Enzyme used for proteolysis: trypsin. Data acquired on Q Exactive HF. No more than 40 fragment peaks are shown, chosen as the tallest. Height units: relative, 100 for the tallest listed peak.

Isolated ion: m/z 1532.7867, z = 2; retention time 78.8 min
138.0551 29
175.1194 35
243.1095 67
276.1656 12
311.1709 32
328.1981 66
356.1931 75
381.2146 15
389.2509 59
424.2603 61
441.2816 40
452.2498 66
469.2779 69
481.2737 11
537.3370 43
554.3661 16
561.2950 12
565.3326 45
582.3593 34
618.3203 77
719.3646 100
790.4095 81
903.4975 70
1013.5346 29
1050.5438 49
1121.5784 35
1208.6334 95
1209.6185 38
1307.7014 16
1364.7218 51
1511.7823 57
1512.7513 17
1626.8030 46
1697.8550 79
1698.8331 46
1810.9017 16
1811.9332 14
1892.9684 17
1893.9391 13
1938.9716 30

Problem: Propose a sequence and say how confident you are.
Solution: AGNILLGEDGSVQIADFGVSAFLATGGDITR, 99%

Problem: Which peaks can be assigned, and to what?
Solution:
- 175.1194: y1
- 243.1095: b3
- 276.1656: y2
- 328.1981: a4
- 356.1931: b4
- 389.2509: y3
- 441.2816: a5
- 452.2498: b5-NH3
- 469.2779: b5
- 554.3661: a6
- 561.2950: y5
- 565.3326: b6-NH3
- 582.3593: b6
- 618.3203: y6
- 719.3646: y7
- 790.4095: y8
- 903.4975: y9
- 1050.5438: y10
- 1121.5784: y11
- 1208.6334: y12
- 1307.7014: y13
- 1364.7218: y14
- 1511.7823: y15
- 1626.8030: y16
- 1697.8550: y17
- 1810.9017: y18
- 1938.9716: y19

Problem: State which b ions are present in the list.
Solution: b3, b4, b5 and b6.

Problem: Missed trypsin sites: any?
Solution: No site was missed.

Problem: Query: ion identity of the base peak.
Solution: m/z 719.3646 is labelled y7, which refers to the last 7 residues (TGGDITR), charge 1+.